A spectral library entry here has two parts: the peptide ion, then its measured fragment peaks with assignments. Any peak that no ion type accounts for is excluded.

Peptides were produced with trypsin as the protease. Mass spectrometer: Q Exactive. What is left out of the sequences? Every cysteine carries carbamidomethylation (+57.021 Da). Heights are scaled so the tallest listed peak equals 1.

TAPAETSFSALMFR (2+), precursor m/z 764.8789
120.081 <0.28> (imm. F)
141.102 <0.26> (AP-CO internal)
145.097 <0.06> (a(2))
169.097 <0.34> (AP internal)
173.092 <0.05> (b(2))
175.119 <0.22> (y(1))
270.145 <0.06> (b(3))
298.140 <0.26> (PAE internal)
399.189 <0.05> (PAET internal)
453.228 <0.10> (y(3))
566.312 <0.06> (y(4))
637.348 <0.12> (y(5))
706.376 <0.10> (y(6)-H2O)
724.382 <0.36> (y(6))
871.450 <0.42> (y(7))
958.481 <0.59> (y(8))
1059.530 <1.00> (y(9))
1188.572 <0.82> (y(10))
1259.609 <0.61> (y(11))
1356.655 <0.27> (y(12))
Probability correct: 0.99

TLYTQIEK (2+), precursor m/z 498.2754
74.061 <0.09> (a(1))
84.045 <0.06> (imm. E-H2O)
84.081 <0.36> (imm. K-NH3)
86.097 <0.33> (imm. L/I)
101.072 <0.18> (imm. Q)
101.108 <0.02> (imm. K)
102.056 <0.03> (imm. E)
129.103 <0.15> (y(1)-H2O)
130.086 <0.04> (y(1)-NH3)
136.076 <0.15> (imm. Y)
147.113 <0.05> (y(1))
187.145 <1.00> (a(2))
215.139 <0.16> (b(2))
230.114 <0.06> (TQ internal)
247.108 <0.03> (YT-H2O internal)
258.145 <0.05> (y(2)-H2O)
265.119 <0.02> (YT internal)
276.156 <0.06> (y(2))
343.198 <0.02> (TQI internal)
375.167 <0.09> (YTQ-H2O internal)
389.240 <0.09> (y(3))
393.177 <0.10> (YTQ internal)
500.274 <0.03> (y(4)-NH3)
506.264 <0.03> (LYTQ internal)
517.300 <0.03> (y(4))
601.319 <0.01> (y(5)-NH3)
618.346 <0.15> (y(5))
763.398 <0.04> (y(6)-H2O)
781.411 <0.36> (y(6))
Probability correct: 0.99